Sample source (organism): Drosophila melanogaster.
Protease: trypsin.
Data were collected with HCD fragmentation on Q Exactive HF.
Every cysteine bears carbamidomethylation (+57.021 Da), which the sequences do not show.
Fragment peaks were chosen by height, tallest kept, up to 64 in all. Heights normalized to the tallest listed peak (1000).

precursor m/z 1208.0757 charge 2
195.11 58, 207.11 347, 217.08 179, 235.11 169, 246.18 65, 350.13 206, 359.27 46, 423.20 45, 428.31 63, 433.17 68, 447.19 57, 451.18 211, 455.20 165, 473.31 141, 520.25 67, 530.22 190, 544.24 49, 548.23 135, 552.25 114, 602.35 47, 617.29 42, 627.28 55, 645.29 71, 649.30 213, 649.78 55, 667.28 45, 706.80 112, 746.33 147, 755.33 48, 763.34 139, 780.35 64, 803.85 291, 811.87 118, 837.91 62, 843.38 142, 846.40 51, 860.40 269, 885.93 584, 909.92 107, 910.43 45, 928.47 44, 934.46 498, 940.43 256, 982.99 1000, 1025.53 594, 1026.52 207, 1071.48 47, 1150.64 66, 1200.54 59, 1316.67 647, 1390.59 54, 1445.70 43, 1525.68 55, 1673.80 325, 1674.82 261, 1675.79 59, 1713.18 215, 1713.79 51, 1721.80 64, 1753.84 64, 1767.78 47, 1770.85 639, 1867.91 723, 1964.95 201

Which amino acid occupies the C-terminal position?
Lysine (K)

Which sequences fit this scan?
SFDTPPPPMEPGHPYYENIVK (high, 99%)

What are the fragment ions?
982.99 y17(2+); 1867.91 y16; 1316.67 y11; 1770.85 y15; 1025.53 y8; 885.93 y15(2+); 934.46 y16(2+); 207.11 a2; 1673.80 y14; 649.30 internal-PPPPME; 451.18 b4; 350.13 b3; 1964.95 y17; 530.22 b5-H2O; 217.08 internal-DT; 235.11 b2; 455.20 internal-PPME; 473.31 y4; 548.23 b5; 552.25 internal-PPPME; 645.29 b6; 433.17 b4-H2O; 246.18 y2; 780.35 y13-NH3(2+); 1753.84 y15-NH3; 195.11 internal-PP; 627.28 b6-H2O; 602.35 y5; 359.27 y3; 667.28 internal-PYYEN; 928.47 y7; 1445.70 y12; 617.29 a6

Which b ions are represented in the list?
b2, b3, b4, b5 and b6.